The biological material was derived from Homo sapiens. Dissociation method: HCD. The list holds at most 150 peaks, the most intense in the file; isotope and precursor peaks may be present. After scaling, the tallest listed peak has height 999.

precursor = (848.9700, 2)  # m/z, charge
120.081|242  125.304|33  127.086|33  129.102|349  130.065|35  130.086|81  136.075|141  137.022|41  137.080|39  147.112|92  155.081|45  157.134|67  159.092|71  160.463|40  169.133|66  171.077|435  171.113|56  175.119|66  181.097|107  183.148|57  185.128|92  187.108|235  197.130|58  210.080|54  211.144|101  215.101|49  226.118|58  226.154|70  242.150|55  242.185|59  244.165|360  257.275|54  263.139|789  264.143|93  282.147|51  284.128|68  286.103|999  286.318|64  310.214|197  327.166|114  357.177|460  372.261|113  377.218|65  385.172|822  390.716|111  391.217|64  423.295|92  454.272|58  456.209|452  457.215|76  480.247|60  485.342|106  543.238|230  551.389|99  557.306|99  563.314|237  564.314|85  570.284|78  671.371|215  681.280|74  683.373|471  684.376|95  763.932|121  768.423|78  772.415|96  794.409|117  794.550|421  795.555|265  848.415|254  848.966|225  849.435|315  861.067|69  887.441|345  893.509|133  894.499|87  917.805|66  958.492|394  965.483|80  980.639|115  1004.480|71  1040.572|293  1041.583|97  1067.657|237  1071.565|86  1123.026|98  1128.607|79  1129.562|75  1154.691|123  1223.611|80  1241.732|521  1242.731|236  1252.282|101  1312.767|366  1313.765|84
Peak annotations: 147.112 y1, 244.165 y2, 372.261 y3, 485.342 y4, 794.550 y7, 980.639 y8, 1067.657 y9, 1154.691 y10, 1241.732 y11, 1312.767 y12, 763.932 y14 2+, 171.077 b1, 286.103 b2, 385.172 b3, 456.209 b4, 543.238 b5, 129.102 y1-H2O, 130.086 y1-NH3, 226.154 y2-H2O, 357.177 a3, 848.966 precursor 2+, 169.133 internal-PV-CO, 171.113 internal-VA, 187.108 internal-DV-CO, 197.130 internal-PV, 215.101 internal-DV, 242.185 internal-LK, 310.214 internal-PVI, 423.295 internal-PVIL, 551.389 internal-PVILK, 159.092 imm(W), 457.215 b4 isotope, 795.555 y7 isotope, 1242.731 y11 isotope, 1313.765 y12 isotope
Peptide call: [+42.0106]-QDVASSSWPVILKPK
Estimated confidence: confident, 99%
Modified residues: acetylation on the N-terminus
Backbone bonds with an ion: 12 of 14
Precursor neutral mass: 1695.925 Da